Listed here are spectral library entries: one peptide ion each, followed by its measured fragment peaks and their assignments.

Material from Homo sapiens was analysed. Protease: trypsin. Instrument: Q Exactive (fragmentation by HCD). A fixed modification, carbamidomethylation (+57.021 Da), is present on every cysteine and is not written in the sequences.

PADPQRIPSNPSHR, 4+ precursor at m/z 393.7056
	110.072 <0.501> "immonium H"
	122.081 <0.795>
	129.102 <0.509>
	130.086 <0.107>
	136.076 <0.547>
	141.066 <0.100>
	141.102 <0.426> "a2"
	147.113 <0.120>
	149.023 <0.263>
	157.133 <0.217>
	159.076 <0.103>
	160.043 <0.658>
	166.061 <0.115>
	169.097 <0.277> "b2"
	171.149 <0.321>
	175.119 <0.655> "y1"
	225.098 <0.274>
	226.155 <0.083>
	232.141 <0.109>
	244.165 <0.551>
	248.634 <0.499> "y4^2+"
	249.160 <0.355>
	265.960 <0.634>
	284.125 <0.644> "b3"
	293.020 <0.113>
	301.130 <0.444>
	312.178 <0.574> "y2"
	315.204 <0.259>
	329.194 <0.234>
	333.090 <0.082>
	333.173 <0.319> "b6^2+"
	350.171 <0.084>
	353.182 <0.101>
	375.716 <0.123>
	382.220 <0.090> "internal-PQR"
	386.214 <1.000>
	389.715 <0.475> "b7^2+"
	399.211 <0.815> "y3"
	409.196 <0.212>
	430.232 <0.270> "y11^3+"
	443.734 <0.228>
	452.735 <0.516>
	473.270 <0.120>
	495.306 <0.109> "internal-PQRI"
	496.261 <0.803> "y4"
	524.247 <0.208>
	525.156 <0.087>
	534.269 <0.373>
	538.777 <0.097> "b10^2+"
	543.318 <0.211>
	550.134 <0.220>
	584.189 <0.085>
	587.314 <0.299>
	596.346 <0.224>
	638.306 <0.083>
	644.849 <0.285> "y11^2+"
	661.387 <0.128>
	679.382 <0.097>
	680.379 <0.218>
	696.416 <0.104>
	767.403 <0.367>
	777.407 <0.082>
	793.434 <0.260>
	794.409 <0.118>
Probability correct: 99%

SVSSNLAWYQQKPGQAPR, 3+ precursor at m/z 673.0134
	147.112 <0.061>
	159.091 <0.061> "immonium W"
	159.112 <0.976> "a2"
	160.042 <0.227>
	175.118 <0.062> "y1"
	178.052 <0.045>
	187.107 <0.391> "b2"
	200.138 <0.045> "internal-NL-CO"
	201.122 <0.057>
	210.024 <0.063>
	219.148 <0.654>
	228.132 <0.059> "internal-NL"
	247.141 <0.167>
	257.160 <0.051> "internal-QK"
	262.085 <0.044>
	270.144 <0.043>
	271.101 <0.045> "internal-SSN-H2O"
	272.170 <0.081> "y2"
	289.113 <0.070> "internal-SSN"
	292.127 <0.049> "internal-YQ"
	296.159 <0.047>
	307.109 <0.064>
	322.980 <0.261>
	324.136 <0.262>
	333.088 <0.057>
	343.124 <0.060>
	343.207 <0.050> "y3"
	402.200 <0.054> "internal-SSNL"
	428.216 <0.073>
	436.709 <0.067>
	466.237 <0.073>
	473.237 <0.053>
	496.274 <0.058>
	528.288 <0.045> "y5"
	537.276 <0.055>
	545.006 <0.070>
	545.251 <0.047>
	586.810 <0.237> "y10^2+"
	621.800 <0.055>
	625.339 <1.000> "y6"
	625.432 <0.058>
	638.322 <0.327>
	679.852 <0.329> "y11^2+"
	715.371 <0.236> "y12^2+"
	715.868 <0.267> "y12^2+ isotope"
	742.844 <0.068>
	743.345 <0.076>
	753.434 <0.225> "y7"
	771.917 <0.070> "y13^2+"
	800.862 <0.147>
	824.425 <0.060>
	828.921 <0.062> "y14^2+"
	872.430 <0.093>
	881.455 <0.547>
	907.939 <0.074>
	915.965 <0.254> "y16^2+"
	916.459 <0.327> "y16^2+ isotope"
	985.769 <0.052>
	996.472 <0.233>
	1009.551 <0.241> "y9"
	1097.517 <0.840>
	1172.621 <0.399> "y10"
	1358.695 <0.172> "y11"
	1429.713 <0.076> "y12"
Probability correct: 99%